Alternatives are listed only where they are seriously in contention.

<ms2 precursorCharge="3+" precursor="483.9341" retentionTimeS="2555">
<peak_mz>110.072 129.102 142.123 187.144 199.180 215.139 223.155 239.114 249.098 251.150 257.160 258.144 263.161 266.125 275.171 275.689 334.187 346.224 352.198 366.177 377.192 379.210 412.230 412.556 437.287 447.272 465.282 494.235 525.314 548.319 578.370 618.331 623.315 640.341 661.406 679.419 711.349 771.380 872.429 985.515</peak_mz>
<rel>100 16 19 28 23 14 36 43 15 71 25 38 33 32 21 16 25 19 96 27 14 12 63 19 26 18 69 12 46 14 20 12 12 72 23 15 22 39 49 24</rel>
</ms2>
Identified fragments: y2 (275.171); y3 (412.230); y4 (525.314); y4 2+ (263.161); y5 (640.341); y6 (771.380); y7 (872.429); y8 (985.515); y10 2+ (618.331); y10 3+ (412.556); b2 (215.139); b3 (352.198); b4 (465.282); b5 (578.370); b6 (679.419); y1-H2O (129.102); y2-H2O (257.160); y2-NH3 (258.144); y5-NH3 (623.315); y6-H2O 2+ (377.192); b3-H2O (334.187); b4-H2O (447.272); b6-H2O (661.406); a2 (187.144); a4 (437.287); int HL-CO (223.155); int TH (239.114); int HL (251.150); int HQ (266.125); int DLH (366.177); int LHQ (379.210); int DLHQ (494.235); imm H (110.072)
Rank 1: LTHLITMDLHQK
ID confidence: 0.50
Could also be: LTHIITMDLHQK (0.50)
The I/L forms fit the peaks equally well.
Precursor neutral mass: 1448.780 Da

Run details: Organism: Homo sapiens. Ions fragmented via HCD.